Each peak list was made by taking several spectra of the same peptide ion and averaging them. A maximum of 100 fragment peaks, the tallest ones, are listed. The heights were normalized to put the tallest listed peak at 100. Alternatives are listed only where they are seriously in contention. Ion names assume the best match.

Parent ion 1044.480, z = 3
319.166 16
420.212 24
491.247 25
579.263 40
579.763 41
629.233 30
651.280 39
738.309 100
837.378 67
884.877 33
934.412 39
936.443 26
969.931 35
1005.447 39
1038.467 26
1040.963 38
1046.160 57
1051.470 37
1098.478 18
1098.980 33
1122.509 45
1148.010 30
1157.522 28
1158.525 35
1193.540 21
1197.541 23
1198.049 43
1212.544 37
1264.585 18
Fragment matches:
y3+: 319.166
y4+: 420.212
y5+: 491.247
y6+: 651.280
y7+: 738.309
y8+: 837.378
b17++: 884.877
b18++: 934.412
y9+: 936.443
b19++: 969.931
b20++: 1005.447
prec-H2O+++: 1038.467
b21++: 1040.963
y10+: 1051.470
b22++: 1098.478
b22++ M+1: 1098.980
y11+: 1122.509
b23++: 1148.010
y12+: 1193.540
b24++: 1197.541
b24++ M+1: 1198.049
y13+: 1264.585
Peptide: ESHPGLTVEEVGSMDEAVAAADVVSC(+57.02)ATGSR, high, 90%
Theoretical neutral mass: 3130.4183 Da | Share of listed intensity explained: 74% | Bonds covered: 12 of 30

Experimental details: The biological source of the sample is Zea mays. Note that fragmentation was by CID.